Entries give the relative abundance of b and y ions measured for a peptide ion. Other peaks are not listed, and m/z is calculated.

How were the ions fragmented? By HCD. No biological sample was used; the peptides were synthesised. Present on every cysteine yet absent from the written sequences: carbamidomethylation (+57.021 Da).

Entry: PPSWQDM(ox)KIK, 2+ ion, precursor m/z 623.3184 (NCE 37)
147.11	999	y1
195.11	202	b2
260.20	376	y2
282.14	87	b3
388.29	73	y3
468.22	95	b4
535.33	239	y4
550.27	73	b9 2+
574.79	350	y9 2+
596.28	210	b5
650.35	83	y5
711.31	677	b6
778.41	69	y6
858.35	75	b7
964.49	90	y7
986.44	197	b8
1051.52	225	y8
1148.58	205	y9

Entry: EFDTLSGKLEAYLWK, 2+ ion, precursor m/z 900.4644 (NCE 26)
147.11	328	y1
277.12	87	b2
333.19	999	y2
392.15	125	b3
446.28	315	y3
493.19	271	b4
596.30	32	b11 2+
597.83	80	y10 2+
606.28	187	b5
609.34	206	y4
654.37	77	y11 2+
677.83	71	b12 2+
680.38	244	y5
693.31	106	b6
704.90	459	y12 2+
734.37	73	b13 2+
762.41	359	y13 2+
809.42	202	y6
827.41	94	b14 2+
835.94	168	y14 2+
878.43	89	b8
922.50	383	y7
991.51	138	b9
1050.60	112	y8
1107.62	433	y9
1120.55	117	b10
1191.59	153	b11
1194.65	789	y10
1307.74	155	y11
1354.65	159	b12
1408.78	60	y12
1467.74	260	b13
1523.81	63	y13
1653.82	50	b14

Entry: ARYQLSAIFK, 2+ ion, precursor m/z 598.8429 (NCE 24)
147.11	446	y1
228.15	49	b2
294.18	846	y2
395.71	139	b7 2+
407.27	106	y3
452.26	132	b8 2+
478.30	43	y4
519.27	23	b4
525.79	48	b9 2+
565.33	64	y5
632.35	66	b5
678.42	30	y6
719.38	59	b6
790.42	386	b7
903.50	999	b8
969.54	89	y8
1050.57	480	b9

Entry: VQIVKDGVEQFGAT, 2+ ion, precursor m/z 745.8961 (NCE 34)
120.07	111	y1
191.10	77	y2
228.13	999	b2
341.22	330	b3
370.72	1	b7 2+
395.19	38	y4
440.29	59	b4
484.77	12	b9 2+
523.25	8	y5
548.80	18	b10 2+
568.38	4	b5
622.34	3	b11 2+
652.29	3	y6
683.41	19	b6
740.43	21	b7
808.38	1	y8
839.50	28	b8
968.54	33	b9
1051.51	24	y10
1096.60	38	b10
1150.57	21	y11
1243.67	3	b11
1263.66	23	y12
1300.69	3	b12

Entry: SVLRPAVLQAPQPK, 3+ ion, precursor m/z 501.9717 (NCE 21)
147.11	8	y1
187.11	219	b2
228.65	7	b4 2+
235.14	59	y4 2+
244.17	145	y2
270.66	59	y5 2+
300.19	9	b3
312.70	32	b6 2+
334.69	89	y6 2+
362.23	202	b7 2+
372.22	13	y3
391.23	230	y7 2+
418.77	544	b8 2+
440.77	6	y8 2+
456.29	39	b4
469.28	628	y4
482.80	382	b9 2+
518.32	331	b10 2+
524.81	20	y10 2+
540.31	648	y5
566.85	7	b11 2+
602.86	68	y11 2+
624.38	165	b6
630.87	17	b12 2+
659.40	999	y12 2+
668.37	730	y6
708.94	9	y13 2+
723.45	962	b7
781.46	134	y7
836.54	294	b8
964.59	54	b9
1035.63	28	b10